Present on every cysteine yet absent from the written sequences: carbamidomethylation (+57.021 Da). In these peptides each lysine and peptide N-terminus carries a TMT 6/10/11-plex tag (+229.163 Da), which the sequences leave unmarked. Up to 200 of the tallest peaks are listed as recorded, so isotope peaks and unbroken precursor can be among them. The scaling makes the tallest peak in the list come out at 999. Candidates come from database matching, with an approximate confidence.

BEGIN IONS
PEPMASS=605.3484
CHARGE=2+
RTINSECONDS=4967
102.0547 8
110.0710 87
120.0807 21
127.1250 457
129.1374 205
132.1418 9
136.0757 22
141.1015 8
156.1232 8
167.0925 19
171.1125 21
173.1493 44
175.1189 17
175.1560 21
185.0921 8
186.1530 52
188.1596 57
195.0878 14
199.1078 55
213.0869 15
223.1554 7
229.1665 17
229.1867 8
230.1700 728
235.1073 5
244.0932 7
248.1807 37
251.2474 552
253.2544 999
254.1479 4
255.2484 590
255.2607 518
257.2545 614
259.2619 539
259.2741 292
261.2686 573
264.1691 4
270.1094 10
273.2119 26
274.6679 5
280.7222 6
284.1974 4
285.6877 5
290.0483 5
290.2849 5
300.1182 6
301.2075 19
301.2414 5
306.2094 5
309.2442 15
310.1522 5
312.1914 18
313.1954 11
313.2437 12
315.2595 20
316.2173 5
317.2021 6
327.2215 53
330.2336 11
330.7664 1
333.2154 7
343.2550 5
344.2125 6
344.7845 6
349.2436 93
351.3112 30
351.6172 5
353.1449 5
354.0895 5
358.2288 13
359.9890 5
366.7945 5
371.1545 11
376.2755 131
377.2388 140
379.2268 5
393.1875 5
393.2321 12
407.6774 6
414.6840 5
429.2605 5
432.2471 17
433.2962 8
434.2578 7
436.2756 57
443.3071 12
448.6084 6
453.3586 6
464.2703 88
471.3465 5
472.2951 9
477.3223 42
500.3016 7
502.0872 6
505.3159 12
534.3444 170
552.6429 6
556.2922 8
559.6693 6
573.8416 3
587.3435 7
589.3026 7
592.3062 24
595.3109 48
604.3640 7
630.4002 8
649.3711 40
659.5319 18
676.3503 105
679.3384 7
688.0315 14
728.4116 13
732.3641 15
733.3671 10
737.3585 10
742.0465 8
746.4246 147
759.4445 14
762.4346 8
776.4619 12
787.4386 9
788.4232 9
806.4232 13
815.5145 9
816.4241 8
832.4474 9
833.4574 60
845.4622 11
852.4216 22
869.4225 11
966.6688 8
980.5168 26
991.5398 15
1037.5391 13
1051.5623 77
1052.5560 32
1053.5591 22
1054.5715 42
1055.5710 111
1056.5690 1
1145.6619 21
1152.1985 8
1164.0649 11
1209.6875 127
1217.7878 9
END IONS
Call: FSPDGTK
Confidence in the match: fairly high
Mods: only the fixed ones
Formula: C49[13C]8H90N10[15N]2O16
Theoretical neutral mass: 1208.6807 Da
Precursor mass error: +1.3 ppm
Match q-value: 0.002
Neutral mass: 1208.682 Da
Order not fixed by the main ion series: none
Fragment assignments:
mz,ion
120.0807,immonium F
127.1250,tag reporter
129.1374,tag reporter
230.1700,cleaved tag
349.2436,a1
376.2755,y1
377.2388,b1
436.2756,a2
464.2703,b2
477.3223,y2
534.3444,y3
649.3711,y4
676.3503,b4
728.4116,y5-H2O
746.4246,y5
833.4574,y6
1209.6875,parent

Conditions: The sample was obtained from Mytilus galloprovincialis. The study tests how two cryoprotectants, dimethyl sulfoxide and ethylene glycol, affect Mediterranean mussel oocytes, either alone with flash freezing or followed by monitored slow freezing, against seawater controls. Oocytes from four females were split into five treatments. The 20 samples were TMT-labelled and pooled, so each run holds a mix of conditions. Sample details: material: oocytes; multiplexed conditions: seawater control, DMSO 1.5 M, ethylene glycol 1.5 M, each cryoprotectant with flash freezing or monitored slow freezing; fraction: 5. Proteins were subjected to digestion with trypsin. Run on LTQ Orbitrap Elite.